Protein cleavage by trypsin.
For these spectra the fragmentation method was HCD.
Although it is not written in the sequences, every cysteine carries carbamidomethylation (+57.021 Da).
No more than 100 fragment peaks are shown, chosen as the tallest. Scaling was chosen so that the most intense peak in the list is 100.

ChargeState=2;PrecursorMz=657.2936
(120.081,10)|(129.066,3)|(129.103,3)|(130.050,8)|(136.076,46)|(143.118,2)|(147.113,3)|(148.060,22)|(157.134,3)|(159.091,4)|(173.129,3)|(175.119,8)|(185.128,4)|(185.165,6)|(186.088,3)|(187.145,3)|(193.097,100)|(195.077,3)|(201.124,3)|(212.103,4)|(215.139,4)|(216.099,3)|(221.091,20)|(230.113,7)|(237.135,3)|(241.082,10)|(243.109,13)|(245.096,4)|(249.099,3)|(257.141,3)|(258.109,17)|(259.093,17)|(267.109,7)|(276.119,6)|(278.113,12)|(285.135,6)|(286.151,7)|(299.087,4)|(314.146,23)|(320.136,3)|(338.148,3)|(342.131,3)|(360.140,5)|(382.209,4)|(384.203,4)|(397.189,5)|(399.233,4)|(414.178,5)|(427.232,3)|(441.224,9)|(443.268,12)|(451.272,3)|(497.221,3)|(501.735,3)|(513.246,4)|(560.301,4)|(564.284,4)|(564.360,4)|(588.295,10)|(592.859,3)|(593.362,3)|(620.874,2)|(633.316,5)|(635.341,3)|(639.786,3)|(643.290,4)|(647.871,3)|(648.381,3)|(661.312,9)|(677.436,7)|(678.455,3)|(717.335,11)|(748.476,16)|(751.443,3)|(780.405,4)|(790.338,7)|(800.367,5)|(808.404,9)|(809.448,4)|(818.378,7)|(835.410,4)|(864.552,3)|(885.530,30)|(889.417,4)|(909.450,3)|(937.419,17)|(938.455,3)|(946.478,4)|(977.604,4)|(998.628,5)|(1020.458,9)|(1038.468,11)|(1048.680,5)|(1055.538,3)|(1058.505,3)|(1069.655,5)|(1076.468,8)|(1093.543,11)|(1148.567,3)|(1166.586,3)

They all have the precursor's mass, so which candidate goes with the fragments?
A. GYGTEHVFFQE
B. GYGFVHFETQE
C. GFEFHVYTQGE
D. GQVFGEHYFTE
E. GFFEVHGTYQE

Option B: GYGFVHFETQE.

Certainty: 99%
Marked peaks: y1 148.06; y2 276.12; y6 790.34; b2 221.09; b3 278.11; b6 661.31; b8 937.42; b9 1038.47; y1-H2O 130.05; y2-H2O 258.11; y2-NH3 259.09; y3-NH3 360.14; y9-NH3 1076.47; b9-H2O 1020.46; a2 193.10; a6 633.32; internal-TQ-H2O 212.10; internal-TQ 230.11; internal-VH 237.14; internal-HF-CO 257.14; internal-HF 285.14; internal-FVH 384.20; internal-HFE 414.18; internal-GFVH 441.22; internal-VHFE 513.25; Imm-F 120.08; Imm-Y 136.08